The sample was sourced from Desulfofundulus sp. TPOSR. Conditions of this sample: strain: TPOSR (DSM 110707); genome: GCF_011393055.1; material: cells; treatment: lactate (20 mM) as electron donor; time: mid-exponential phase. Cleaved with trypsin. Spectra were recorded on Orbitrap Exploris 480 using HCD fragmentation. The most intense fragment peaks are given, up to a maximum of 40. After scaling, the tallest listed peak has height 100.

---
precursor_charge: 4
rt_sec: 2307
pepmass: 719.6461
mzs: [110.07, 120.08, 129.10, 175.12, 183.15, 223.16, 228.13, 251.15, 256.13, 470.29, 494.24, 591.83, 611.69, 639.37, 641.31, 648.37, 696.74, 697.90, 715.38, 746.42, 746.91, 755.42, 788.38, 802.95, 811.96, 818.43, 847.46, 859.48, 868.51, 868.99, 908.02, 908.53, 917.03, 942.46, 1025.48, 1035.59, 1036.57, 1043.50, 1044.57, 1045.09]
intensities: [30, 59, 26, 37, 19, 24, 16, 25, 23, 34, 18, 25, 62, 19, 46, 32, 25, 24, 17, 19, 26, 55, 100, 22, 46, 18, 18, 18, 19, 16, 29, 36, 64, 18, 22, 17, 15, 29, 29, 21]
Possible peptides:
  HINEFFPGTPLLDVLKDGRPQLGRR (probable)
PTMs: none | Molecular formula: C130H207N39O35 | Error: -2.2 ppm | Backbone bonds with an ion: 11 of 24 | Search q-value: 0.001 | Protein match: Transcriptional regulator containing PAS, AAA-type ATPase, and DNA-binding Fis domains (SAMN02745219_03001, A0A1M6KYL2) | Neutral mass: 2874.555 Da
Annotated peaks: 175.12 (y1), 470.29 (y8++), 811.96 (y14++), 868.51 (y15++), 917.03 (y16++), 611.69 (y16+++), 696.74 (y19+++), 251.15 (b2), 494.24 (b4), 641.31 (b5), 788.38 (b6), 942.46 (b8), 1043.50 (b9), 847.46 (b15++), 1036.57 (y9-H2O), 639.37 (y11-H2O++), 746.42 (y13-H2O++), 746.91 (y13-NH3++), 908.53 (y16-NH3++), 1035.59 (y19-H2O++), 1025.48 (b9-H2O), 223.16 (a2), 715.38 (parent-NH3++++), 228.13 (internal IN), 256.13 (internal PGT), 110.07 (imm(H)), 120.08 (imm(F))